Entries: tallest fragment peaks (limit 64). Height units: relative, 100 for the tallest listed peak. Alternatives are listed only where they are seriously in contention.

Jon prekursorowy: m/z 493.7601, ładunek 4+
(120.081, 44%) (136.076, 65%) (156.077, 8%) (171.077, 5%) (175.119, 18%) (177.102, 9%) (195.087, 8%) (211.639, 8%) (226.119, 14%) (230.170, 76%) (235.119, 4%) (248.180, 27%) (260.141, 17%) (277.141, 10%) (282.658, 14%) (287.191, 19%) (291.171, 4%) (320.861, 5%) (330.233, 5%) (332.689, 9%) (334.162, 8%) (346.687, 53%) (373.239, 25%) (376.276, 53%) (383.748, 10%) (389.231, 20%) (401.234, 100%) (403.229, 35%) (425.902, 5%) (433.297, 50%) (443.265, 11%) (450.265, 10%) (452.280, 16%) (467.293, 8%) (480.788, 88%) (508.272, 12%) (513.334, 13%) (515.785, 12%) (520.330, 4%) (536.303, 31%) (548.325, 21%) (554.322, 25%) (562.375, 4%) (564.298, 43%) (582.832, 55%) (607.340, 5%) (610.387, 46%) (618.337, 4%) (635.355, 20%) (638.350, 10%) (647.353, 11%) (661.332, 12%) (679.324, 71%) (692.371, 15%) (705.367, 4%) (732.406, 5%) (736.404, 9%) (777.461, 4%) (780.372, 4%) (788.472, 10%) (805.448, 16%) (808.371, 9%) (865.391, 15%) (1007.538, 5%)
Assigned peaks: 376.276 -> y(1) +K(+229.16) | 513.334 -> y(2) +H | 610.387 -> y(3) +P | 383.748 -> y(4)²⁺ +R | 452.280 -> y(5)²⁺ +H | 480.788 -> y(6)²⁺ +G | 320.861 -> y(6)³⁺ | 554.322 -> y(7)²⁺ +F | 582.832 -> y(8)²⁺ +G | 647.353 -> y(9)²⁺ +E | 287.191 -> b(1) +(+229.16)-G | 401.234 -> b(2) +N | 564.298 -> b(3) +Y | 679.324 -> b(4) +D | 808.371 -> b(5) +E | 865.391 -> b(6) +G | 638.350 -> y(9)-H2O²⁺ | 373.239 -> a(2) | 536.303 -> a(3) | 780.372 -> a(5) | 195.087 -> internal GH | 235.119 -> internal PH | 120.081 -> F immonium | 136.076 -> Y immonium | 230.170 -> tag ion
Best candidate: (+229.16)-GNYDEGFGHRPHK(+229.16) 0.99
Precursor error: -0.2 ppm | Bond coverage: 12 of 12 | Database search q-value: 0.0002 | Protein match: LIM domain and actin-binding protein 1 (LIMA1, Q9UHB6) | Protein positions: 450-462 | Taxon: Homo sapiens | Residues whose order the peaks leave open: none

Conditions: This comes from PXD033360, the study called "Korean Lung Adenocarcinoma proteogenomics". This one is from Homo sapiens. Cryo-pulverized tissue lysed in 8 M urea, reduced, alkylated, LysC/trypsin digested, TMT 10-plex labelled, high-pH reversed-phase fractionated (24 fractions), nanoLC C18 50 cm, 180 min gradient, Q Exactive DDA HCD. Experimental condition: material: lung tissue; clinical group: never-smoker lung adenocarcinoma without EGFR or ALK alteration; extract: tryptic peptides, high-pH reversed-phase fraction, global proteome; fraction: 13. Enzyme: trypsin. Instrument: Q Exactive (fragmentation by HCD).